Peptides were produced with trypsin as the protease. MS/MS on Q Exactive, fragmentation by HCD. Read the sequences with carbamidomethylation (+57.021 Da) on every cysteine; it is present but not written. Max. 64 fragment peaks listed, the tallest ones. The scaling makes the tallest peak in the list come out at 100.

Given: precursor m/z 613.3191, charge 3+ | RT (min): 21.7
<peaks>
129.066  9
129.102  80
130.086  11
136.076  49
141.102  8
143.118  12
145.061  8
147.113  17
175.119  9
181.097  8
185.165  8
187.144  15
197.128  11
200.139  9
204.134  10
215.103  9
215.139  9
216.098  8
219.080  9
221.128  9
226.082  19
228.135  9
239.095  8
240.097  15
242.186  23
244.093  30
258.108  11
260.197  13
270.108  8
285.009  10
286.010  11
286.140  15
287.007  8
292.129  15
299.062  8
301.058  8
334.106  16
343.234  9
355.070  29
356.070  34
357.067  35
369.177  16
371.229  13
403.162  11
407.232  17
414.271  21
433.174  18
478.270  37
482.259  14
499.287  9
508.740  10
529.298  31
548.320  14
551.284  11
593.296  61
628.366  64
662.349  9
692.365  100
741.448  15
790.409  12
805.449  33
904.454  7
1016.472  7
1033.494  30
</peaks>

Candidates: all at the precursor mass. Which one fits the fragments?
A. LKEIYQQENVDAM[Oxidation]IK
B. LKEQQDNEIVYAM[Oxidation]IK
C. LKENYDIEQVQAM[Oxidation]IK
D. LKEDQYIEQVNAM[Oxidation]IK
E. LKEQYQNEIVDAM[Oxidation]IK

Option E, LKEQYQNEIVDAM[Oxidation]IK. The b and y ions that match come to 8 for A, 7 for B, 6 for C, 6 for D and 14 for E.

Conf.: 0.99
Peaks accounted for: y1-H2O at 129.102, y1-NH3 at 130.086, immonium Y at 136.076, y1 at 147.113, b2 at 242.186, y2 at 260.197, internal-VDA at 286.140, internal-DAM[Oxidation] at 334.106, a3 at 343.234, b3 at 371.229, y3 at 407.232, y4-CH4SO at 414.271, internal-VDAM[Oxidation] at 433.174, y4 at 478.270, b4-NH3 at 482.259, b4 at 499.287, b8-NH3++ at 508.740, y5-CH4SO at 529.298, y5 at 593.296, y6-CH4SO at 628.366, b5 at 662.349, y6 at 692.365, y7-CH4SO at 741.448, b6 at 790.409, y7 at 805.449, b7 at 904.454, b8-NH3 at 1016.472, b8 at 1033.494